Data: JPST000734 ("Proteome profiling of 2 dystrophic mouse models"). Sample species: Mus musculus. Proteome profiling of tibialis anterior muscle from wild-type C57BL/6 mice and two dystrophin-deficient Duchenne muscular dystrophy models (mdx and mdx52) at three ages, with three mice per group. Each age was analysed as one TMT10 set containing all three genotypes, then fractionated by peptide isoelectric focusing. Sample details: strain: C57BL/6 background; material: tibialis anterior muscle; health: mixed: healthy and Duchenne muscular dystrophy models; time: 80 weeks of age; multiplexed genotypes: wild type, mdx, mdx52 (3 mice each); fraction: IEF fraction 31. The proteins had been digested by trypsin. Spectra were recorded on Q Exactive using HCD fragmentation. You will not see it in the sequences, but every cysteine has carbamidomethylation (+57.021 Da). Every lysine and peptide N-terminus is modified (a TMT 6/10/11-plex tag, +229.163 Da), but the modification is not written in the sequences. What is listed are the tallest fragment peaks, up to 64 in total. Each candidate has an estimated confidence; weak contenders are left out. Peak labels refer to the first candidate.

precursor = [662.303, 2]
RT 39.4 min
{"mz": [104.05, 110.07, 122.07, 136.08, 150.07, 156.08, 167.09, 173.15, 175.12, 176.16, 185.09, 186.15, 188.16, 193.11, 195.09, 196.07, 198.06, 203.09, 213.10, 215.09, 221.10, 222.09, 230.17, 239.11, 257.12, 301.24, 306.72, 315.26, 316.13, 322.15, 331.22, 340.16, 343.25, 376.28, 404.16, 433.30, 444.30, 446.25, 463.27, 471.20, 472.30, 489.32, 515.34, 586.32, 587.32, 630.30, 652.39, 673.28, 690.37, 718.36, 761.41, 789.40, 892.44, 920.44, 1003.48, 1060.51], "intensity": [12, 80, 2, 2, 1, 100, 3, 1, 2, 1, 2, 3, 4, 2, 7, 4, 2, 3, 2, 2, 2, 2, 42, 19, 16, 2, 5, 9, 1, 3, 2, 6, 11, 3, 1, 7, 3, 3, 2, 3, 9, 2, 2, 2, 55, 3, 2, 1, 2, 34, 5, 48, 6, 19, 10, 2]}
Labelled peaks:
ion	m/z
y1	156.08
imm. H	110.07
b3	587.32
b5	789.40
tag ion	230.17
b4	718.36
b6	920.44
y2-H2O	239.11
y2	257.12
imm. M	104.05
b1	343.25
b7-CH4SO	1003.48
b2	472.30
a1	315.26
y3-CH4SO	340.16
a5	761.41
a2	444.30
precursor-CH4SO++	630.30
int MA	203.09
y4-CH4SO	471.20
a4	690.37
y3	404.16
y6-CH4SO	673.28
Leading candidate: IEDMAMM(ox)TH
Reliability: tentative
Other possibilities: LEDMAMM(ox)TH (tentative)
These differ only by I and L, which have the same mass.
Measured neutral mass: 1322.591 Da